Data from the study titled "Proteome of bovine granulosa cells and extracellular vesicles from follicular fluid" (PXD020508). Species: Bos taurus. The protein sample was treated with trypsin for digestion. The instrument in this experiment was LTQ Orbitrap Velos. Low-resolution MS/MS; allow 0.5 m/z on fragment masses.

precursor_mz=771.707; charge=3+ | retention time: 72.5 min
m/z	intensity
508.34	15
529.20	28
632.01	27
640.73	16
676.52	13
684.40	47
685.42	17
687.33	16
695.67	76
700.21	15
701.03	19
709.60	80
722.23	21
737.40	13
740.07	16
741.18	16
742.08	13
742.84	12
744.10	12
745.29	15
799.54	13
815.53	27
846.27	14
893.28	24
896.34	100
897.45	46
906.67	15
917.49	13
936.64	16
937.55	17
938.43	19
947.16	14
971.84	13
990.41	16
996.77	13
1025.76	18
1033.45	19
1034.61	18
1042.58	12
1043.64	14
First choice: AREGDFIFSKEHPDTFNFR
Conf.: secure, 99%
Modifications: none
Calculated mass: 2312.0974 Da
Matched intensity: 48%
Cleavages seen: 7 of 18
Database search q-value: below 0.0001
Organism: Bos taurus
Labelled peaks:
508.34	15	unassigned
529.20	28	b5
632.01	27	unassigned
640.73	16	b11^2
676.52	13	unassigned
684.40	47	y5
685.42	17	y5 isotope
687.33	16	unassigned
695.67	76	unassigned
700.21	15	unassigned
701.03	19	unassigned
709.60	80	b12^2
722.23	21	unassigned
737.40	13	unassigned
740.07	16	unassigned
741.18	16	unassigned
742.08	13	unassigned
742.84	12	unassigned
744.10	12	unassigned
745.29	15	unassigned
799.54	13	y6
815.53	27	b14^2
846.27	14	unassigned
893.28	24	y14^2
896.34	100	y7
897.45	46	y7 isotope
906.67	15	unassigned
917.49	13	unassigned
936.64	16	unassigned
937.55	17	unassigned
938.43	19	unassigned
947.16	14	unassigned
971.84	13	unassigned
990.41	16	unassigned
996.77	13	b17^2
1025.76	18	unassigned
1033.45	19	y8
1034.61	18	unassigned
1042.58	12	unassigned
1043.64	14	y17^2